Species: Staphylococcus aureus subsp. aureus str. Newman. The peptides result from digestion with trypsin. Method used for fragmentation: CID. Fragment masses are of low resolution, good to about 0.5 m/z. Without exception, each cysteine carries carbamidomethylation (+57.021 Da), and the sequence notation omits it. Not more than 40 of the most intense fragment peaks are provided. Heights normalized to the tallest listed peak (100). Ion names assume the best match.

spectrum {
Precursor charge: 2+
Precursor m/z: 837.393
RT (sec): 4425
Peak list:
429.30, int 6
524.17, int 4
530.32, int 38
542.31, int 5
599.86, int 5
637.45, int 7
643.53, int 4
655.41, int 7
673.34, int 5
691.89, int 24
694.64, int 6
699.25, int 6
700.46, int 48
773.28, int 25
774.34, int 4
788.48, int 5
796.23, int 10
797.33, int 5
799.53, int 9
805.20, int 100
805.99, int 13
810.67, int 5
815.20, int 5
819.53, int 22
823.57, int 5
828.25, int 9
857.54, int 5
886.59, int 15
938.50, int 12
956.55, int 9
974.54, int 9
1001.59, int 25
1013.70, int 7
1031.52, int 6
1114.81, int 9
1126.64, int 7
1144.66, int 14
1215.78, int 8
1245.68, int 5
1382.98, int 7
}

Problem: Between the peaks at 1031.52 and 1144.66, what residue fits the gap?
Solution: A residue mass of 113.08, that of leucine or isoleucine (L/I), matches the observed gap of 113.14.

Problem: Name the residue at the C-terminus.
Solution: K, lysine.

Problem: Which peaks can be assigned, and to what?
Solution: 429.30 y3 +CNK[Label:13C(6)15N(2)], 530.32 y4 +T, 643.53 y5 +I, 700.46 y6 +G, 799.53 y7 +V, 886.59 y8 +S, 1001.59 y9 +D, 1114.81 y10 +L, 1215.78 y11 +T, 773.28 y14 2+ +AEE, 673.34 b6, 788.48 b7 +D, 974.54 b9 +SV, 1031.52 b10 +G, 1144.66 b11 +I, 1245.68 b12 +T, 542.31 b5-H2O, 655.41 b6-H2O, 857.54 b8-H2O, 956.55 b9-H2O, 1126.64 b11-H2O, 828.25 parent-H2O 2+

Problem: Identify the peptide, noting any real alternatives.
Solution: EAEETLDSVGITCNK[Label:13C(6)15N(2)]
Match probability: 0.99

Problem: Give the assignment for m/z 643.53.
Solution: mz=643.53; ion=y5; description=the last 5 residues (ITCNK), charge 1+

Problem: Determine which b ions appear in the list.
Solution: b6, b7, b9, b10, b11 and b12.

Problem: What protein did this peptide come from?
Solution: Serine hydroxymethyltransferase (glyA, A6QIV7), residues 327 to 341.

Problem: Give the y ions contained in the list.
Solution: y3, y4, y5, y6, y7, y8, y9, y10, y11 and y14.